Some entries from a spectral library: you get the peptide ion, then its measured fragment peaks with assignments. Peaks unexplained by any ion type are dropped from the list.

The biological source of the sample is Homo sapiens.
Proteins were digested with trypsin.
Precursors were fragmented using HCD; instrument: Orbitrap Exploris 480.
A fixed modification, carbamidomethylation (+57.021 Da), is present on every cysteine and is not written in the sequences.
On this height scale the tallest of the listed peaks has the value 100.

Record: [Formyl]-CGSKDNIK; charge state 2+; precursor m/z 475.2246
• 129.102; 100 y1-H2O
• 130.086; 59 y1-NH3
• 147.113; 96 y1
• 189.033; 14 b1
• 216.133; 6 int(SK)
• 230.076; 6 int(DN)
• 246.054; 9 b2
• 260.197; 12 y2
• 305.090; 6 a3
• 352.702; 9 y6++
• 374.239; 12 y3
• 381.212; 14 y7++
• 466.219; 11 p-H2O++
• 466.719; 11 p-H2O++ iso1
• 471.251; 6 y4-H2O
• 489.266; 21 y4
• 558.196; 12 b5-H2O
• 576.210; 30 b5
• 617.363; 14 y5
• 662.260; 9 a6
• 673.232; 10 b6-NH3
• 690.251; 62 b6
• 704.397; 13 y6
• 761.416; 15 y7
• 775.340; 16 a7
• 803.333; 11 b7
ID confidence: fairly confident, 90%

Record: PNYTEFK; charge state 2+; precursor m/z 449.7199
• 120.081; 41 imm F
• 129.102; 100 y1-H2O
• 130.086; 32 y1-NH3
• 147.113; 56 y1
• 184.109; 22 a2
• 212.103; 56 b2
• 294.182; 53 y2
• 347.166; 19 a3
• 405.213; 24 y3-H2O
• 524.275; 33 y4
• 687.338; 31 y5
• 784.359; 32 y6-NH3
• 801.377; 60 y6
ID confidence: confident, 99%